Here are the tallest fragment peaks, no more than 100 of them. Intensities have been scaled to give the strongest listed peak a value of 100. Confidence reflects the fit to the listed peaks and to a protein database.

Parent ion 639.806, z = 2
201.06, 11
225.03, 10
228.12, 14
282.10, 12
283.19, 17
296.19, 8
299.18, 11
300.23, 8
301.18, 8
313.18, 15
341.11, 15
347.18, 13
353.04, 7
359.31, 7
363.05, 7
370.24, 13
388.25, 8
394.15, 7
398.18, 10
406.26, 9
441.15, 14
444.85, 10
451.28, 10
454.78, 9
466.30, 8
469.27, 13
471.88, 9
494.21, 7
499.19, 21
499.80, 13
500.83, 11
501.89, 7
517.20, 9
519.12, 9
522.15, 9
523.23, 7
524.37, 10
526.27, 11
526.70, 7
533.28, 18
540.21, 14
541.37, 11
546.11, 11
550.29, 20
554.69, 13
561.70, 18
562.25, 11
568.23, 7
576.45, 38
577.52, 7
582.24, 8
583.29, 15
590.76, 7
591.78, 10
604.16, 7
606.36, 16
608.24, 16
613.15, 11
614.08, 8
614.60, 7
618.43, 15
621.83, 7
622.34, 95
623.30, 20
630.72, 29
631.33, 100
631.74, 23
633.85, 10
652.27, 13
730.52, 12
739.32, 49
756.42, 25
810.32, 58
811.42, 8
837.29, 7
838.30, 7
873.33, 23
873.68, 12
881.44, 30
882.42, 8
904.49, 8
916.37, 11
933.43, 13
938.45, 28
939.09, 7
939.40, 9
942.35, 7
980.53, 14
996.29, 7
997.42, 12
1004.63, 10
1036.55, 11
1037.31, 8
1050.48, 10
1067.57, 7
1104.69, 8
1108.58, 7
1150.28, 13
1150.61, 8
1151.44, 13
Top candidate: VGALGAASEC(+57.02)TSR
ID confidence: 0.99
Other contenders: -
Modifications: carbamidomethylation on C10 | Elemental formula: C50H87N17O20S | Monoisotopic mass: 1277.6034 Da | Explained intensity: 25% | Bond coverage: 8 of 12 | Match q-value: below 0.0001 | Protein's organism: Prymnesium parvum | Stretches of unproven order: V1-A3, T11-R13
What each peak is: 810.32 = y7+; 739.32 = y6+; 881.44 = y8+; 630.72 = prec-H2O++; 938.45 = y9+; 756.42 = b9+; 313.18 = a4+; 341.11 = b4+; 228.12 = b3+; 652.27 = y5+; 370.24 = a5+ or y6++; 469.27 = b6+; 916.37 = b10+; 526.27 = y10++; 398.18 = b5+; 451.28 = b6-H2O+; 882.42 = y8+ 13C; 811.42 = y7+ 13C; 523.23 = y4+

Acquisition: Sampled organism(s): Prymnesium parvum. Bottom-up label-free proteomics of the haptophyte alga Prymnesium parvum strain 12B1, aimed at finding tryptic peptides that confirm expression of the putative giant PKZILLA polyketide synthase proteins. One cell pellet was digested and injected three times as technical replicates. Conditions of this sample: strain: 12B1; material: lyophilized cell pellet; extract: tryptic peptides (urea/SDS lysate). Digestion enzyme: trypsin. Run on Orbitrap Fusion, fragmented with CID. Expect fragment mass errors of up to 0.5 m/z.